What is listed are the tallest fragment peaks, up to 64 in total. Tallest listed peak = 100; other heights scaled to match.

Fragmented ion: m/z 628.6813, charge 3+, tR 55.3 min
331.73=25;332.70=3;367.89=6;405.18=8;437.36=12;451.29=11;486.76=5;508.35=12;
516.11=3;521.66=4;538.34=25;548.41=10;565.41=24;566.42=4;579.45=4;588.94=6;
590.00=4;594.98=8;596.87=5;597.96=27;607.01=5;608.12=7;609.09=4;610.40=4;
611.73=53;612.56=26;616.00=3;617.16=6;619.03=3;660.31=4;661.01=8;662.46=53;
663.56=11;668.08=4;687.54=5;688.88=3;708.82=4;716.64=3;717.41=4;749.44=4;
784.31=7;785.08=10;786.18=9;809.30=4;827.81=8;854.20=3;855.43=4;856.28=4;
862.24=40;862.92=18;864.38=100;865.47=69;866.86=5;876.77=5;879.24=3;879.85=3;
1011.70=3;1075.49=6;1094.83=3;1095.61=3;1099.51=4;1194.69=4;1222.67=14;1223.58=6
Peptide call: (tmtpro)-REPGEVCFPGGK(tmtpro) - very strong, 99%
Molecular formula: C71[13C]14H136N18[15N]4O23S
Precursor error: +0.0 ppm
Species: Mus musculus
Precursor neutral mass: 1883.022 Da
Order not fixed by the main ion series: R1-P3, G4-E5
Ion assignments: 331.73: y4(2+), 405.18: y5(2+), 437.36: b5(2+), 451.29: y1, 486.76: b6(2+), 508.35: y2, 538.34: b7(2+), 548.41: y3-NH3, 565.41: y3, 566.42: y3+i, 611.73: b8(2+), 662.46: y4, 663.56: y4+i, 687.54: b3, 688.88: b10(2+), 717.41: b11(2+), 1011.70: y7, 1075.49: b7, 1222.67: b8, 1223.58: b8+i

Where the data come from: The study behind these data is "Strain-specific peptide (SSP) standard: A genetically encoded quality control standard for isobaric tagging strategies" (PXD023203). The sample was obtained from Mus musculus. Conditions of this sample: material: liver; mixed channels: liver from 8 mouse strains (129S1/SvImJ, A/J, C57BL/6J, CAST/EiJ, NOD/ShiLtJ, NZO/HlLtJ, PWK/PhJ, WSB/EiJ). The sample was digested using trypsin. Fragmentation: CID; instrument: Orbitrap Eclipse. Expect fragment mass errors of up to 0.5 m/z.